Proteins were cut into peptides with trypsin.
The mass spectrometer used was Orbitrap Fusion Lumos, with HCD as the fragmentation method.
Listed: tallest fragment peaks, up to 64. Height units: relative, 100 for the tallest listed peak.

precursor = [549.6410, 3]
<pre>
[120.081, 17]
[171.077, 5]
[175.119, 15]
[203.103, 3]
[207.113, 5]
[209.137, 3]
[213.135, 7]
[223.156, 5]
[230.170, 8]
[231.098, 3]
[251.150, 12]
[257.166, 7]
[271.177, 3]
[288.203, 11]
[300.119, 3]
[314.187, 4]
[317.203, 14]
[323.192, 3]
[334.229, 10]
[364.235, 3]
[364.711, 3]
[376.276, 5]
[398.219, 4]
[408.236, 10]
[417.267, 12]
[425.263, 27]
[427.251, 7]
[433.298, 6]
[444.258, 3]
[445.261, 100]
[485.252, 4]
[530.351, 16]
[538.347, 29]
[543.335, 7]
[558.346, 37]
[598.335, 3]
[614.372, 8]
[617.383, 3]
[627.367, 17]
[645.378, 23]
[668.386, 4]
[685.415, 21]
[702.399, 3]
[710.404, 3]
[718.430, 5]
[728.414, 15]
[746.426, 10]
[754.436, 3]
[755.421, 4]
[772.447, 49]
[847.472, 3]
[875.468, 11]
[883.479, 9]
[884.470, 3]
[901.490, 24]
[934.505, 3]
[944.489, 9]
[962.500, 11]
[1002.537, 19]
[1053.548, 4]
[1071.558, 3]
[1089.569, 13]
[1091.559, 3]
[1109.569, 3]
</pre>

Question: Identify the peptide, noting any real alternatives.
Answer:
* [TMT6plex]-SQISTESFLHLR (prob. 99%)

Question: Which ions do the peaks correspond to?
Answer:
- 445.26: b2
- 772.45: y6
- 558.35: b3
- 538.35: y4
- 425.26: y3
- 901.49: y7
- 645.38: b4
- 685.42: y5
- 1002.54: y8
- 120.08: imm F
- 627.37: b4-H2O
- 530.35: a3
- 175.12: y1
- 728.41: b5-H2O
- 317.20: b1
- 1089.57: y9
- 417.27: a2
- 251.15: int(LH)
- 875.47: b6
- 288.20: y2
- 962.50: b7
- 746.43: b5
- 408.24: y3-NH3
- 883.48: y7-H2O
- 944.49: b7-H2O
- 230.17: intact tag
- 427.25: b2-H2O
- 213.14: y3++
- 718.43: a5
- 223.16: int(LH-CO)
- 485.25: int(SFLH)
- 755.42: y6-NH3
- 398.22: int(FLH)
- 668.39: y5-NH3
- 617.38: a4
- 847.47: a6
- 1091.56: b8-H2O
- 1109.57: b8
- 231.10: int(TE)
- 934.51: a7
- 203.10: int(TE-CO)
- 271.18: y2-NH3
- 1071.56: y9-H2O
- 754.44: y6-H2O
- 364.24: int(LHL)
- 884.47: y7-NH3

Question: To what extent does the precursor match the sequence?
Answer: That is an error of +1.3 ppm, since the calculated m/z is 549.6403.

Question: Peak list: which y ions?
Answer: y1, y2, y3, y4, y5, y6, y7, y8 and y9.

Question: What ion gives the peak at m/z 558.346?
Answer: m/z 558.346 is due to b3, that is, the first 3 residues (SQI), charge 1+.

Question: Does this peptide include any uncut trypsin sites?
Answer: No.